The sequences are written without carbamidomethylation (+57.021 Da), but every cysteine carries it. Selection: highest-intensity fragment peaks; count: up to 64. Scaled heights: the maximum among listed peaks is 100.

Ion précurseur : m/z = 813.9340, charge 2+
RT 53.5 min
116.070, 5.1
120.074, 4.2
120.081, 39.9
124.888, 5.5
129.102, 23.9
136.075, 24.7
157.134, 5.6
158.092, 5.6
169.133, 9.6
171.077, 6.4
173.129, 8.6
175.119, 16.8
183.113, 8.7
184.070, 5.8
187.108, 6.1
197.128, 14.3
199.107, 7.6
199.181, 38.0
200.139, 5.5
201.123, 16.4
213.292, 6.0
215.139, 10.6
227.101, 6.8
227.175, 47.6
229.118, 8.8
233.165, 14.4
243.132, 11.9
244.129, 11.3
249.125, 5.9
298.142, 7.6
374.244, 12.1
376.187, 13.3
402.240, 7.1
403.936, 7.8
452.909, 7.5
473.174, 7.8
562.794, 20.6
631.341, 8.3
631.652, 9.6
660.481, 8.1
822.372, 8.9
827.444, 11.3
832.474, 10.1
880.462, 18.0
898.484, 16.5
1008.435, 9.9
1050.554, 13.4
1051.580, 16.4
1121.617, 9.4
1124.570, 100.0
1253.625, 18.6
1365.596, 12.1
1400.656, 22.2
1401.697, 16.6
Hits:
  LIFEPEAAYYAALR	0.90
Calculated mass: 1625.8453 Da
Precursor error: +5.0 ppm
Explained intensity: 48%
Bonds covered: 6 of 13
Source protein: Pyruvate dehydrogenase complex repressor (pdhR, B0MFT8)
Species: Anaerostipes caccae
Assignments:
- immonium F, 120.081
- immonium Y, 136.075
- y1-NH3, 158.092
- y1, 175.119
- int EP-CO, 199.107
- a2, 199.181
- int EP, 227.101
- b2, 227.175
- int PEA, 298.142
- b3, 374.244
- y10 2+, 562.794
- y7, 827.444
- y8, 898.484
- y10, 1124.570
- y11, 1253.625

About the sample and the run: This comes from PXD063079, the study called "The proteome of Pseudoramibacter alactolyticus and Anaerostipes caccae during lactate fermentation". Organisms in this study: Anaerostipes caccae and Pseudoramibacter alactolyticus. Digestion enzyme: trypsin. Instrument: Q Exactive; fragmentation: HCD.